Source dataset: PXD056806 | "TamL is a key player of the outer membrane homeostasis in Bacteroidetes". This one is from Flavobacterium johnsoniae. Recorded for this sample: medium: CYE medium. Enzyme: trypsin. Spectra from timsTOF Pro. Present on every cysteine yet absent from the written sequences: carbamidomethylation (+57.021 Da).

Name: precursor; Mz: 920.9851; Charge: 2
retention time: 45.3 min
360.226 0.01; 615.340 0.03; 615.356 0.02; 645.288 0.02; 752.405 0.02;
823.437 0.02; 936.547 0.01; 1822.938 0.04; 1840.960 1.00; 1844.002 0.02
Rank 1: YRFREALGELM[+15.9949]NVAR
Confidence: possible
Identified fragments: 752.41 y_13-H2O^2+, 823.44 b_6, 1840.96 p